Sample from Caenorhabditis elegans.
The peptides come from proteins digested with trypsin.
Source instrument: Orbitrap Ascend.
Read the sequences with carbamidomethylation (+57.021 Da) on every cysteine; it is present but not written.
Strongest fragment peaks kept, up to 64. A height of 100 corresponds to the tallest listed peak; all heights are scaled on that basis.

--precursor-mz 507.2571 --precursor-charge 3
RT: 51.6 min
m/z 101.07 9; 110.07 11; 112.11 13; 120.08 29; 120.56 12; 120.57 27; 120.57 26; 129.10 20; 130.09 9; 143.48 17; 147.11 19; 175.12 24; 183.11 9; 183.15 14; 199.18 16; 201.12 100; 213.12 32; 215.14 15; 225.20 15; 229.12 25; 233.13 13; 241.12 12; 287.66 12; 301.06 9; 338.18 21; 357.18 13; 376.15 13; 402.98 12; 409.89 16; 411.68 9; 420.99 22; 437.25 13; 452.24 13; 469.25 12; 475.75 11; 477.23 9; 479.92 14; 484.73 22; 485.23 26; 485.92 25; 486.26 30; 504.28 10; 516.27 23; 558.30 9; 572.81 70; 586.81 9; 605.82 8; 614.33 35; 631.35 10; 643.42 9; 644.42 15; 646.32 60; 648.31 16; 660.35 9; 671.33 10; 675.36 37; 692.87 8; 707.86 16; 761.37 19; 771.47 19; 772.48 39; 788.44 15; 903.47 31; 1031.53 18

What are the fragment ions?
imm. Q = 101.07, imm. H = 110.07, y1 = 175.12, a2 = 201.12, b2 = 229.12, y4++ = 287.66, y2 = 338.18, int LQD = 357.18, b3 = 376.15, y3 = 437.25, y7++ = 452.24, precursor-CH4SO+++ = 485.92, precursor-CH4SO+++ isotope = 486.26, y8++ = 516.27, y9++ = 572.81, y10-CH4SO++ = 614.33, y10++ = 646.32, y5 = 675.36, y6 = 788.44, y7 = 903.47, y8 = 1031.53

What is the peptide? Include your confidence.
  DLM[Oxidation]LQDITHVYR	99%

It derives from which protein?
Condensin complex subunit 1 (dpy-28, Q9U2M1), residues 374 to 385.

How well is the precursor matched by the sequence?
-0.4 ppm, based on a calculated m/z of 507.2573.